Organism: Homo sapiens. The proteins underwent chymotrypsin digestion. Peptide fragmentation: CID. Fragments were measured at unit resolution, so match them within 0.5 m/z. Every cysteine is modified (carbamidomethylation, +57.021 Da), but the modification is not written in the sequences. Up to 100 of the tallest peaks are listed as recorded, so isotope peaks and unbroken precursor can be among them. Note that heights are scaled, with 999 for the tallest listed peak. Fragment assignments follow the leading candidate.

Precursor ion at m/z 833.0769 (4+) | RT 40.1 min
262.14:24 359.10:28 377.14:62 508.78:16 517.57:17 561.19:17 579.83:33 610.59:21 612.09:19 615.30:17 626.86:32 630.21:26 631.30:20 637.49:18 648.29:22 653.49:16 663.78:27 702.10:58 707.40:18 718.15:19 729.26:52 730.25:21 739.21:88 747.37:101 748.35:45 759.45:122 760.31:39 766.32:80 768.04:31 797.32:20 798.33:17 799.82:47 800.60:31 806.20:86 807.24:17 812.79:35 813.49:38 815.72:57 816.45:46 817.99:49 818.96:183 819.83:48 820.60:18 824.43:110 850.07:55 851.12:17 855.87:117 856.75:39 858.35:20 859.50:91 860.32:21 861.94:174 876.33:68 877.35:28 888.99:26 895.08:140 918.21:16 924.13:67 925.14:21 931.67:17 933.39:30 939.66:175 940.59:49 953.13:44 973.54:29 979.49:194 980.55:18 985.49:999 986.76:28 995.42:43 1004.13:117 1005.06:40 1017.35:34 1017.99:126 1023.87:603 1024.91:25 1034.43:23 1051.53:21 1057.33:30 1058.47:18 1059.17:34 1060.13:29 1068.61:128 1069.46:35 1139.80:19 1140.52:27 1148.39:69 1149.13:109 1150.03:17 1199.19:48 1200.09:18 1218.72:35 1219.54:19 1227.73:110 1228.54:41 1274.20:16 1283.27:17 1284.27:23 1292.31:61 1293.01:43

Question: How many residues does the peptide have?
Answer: 28 residues.

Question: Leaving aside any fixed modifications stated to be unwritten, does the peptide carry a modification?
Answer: None to report.

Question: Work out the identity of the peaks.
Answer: y12²⁺ at 759.45 | y14²⁺ +SI at 859.50 | y15²⁺ +C at 939.66 | y16²⁺ +E at 1004.13 | y17²⁺ +E at 1068.61 | y19²⁺ +TC at 1199.19 | y20²⁺ +G at 1227.73 | y20³⁺ at 818.96 | y21³⁺ +E at 861.94 | y22³⁺ +V at 895.08 | y25³⁺ +PSS at 985.49 | y26³⁺ +D at 1023.87 | b2 +CT at 262.14 | b3 +D at 377.14 | b6 +PSS at 648.29 | b7 +V at 747.37 | b8 +E at 876.33 | b9 +G at 933.39 | b10 +T at 1034.43 | y21-H2O³⁺ at 855.87 | b3-H2O at 359.10 | b6-H2O at 630.21 | b7-H2O at 729.26 | b8-H2O at 858.35 | y6-NH3 or y18³⁺ at 766.32 | b7-H2O+i at 730.25 | b7+i at 748.35 | b8+i at 877.35

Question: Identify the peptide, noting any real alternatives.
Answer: CTDPSSVEGTCEECSIDEDCKSNNGRWH (0.99)

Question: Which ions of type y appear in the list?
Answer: y12, y14, y15, y16, y17, y19, y20, y21, y22, y25 and y26.

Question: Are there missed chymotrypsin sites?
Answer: n = 1; after W27.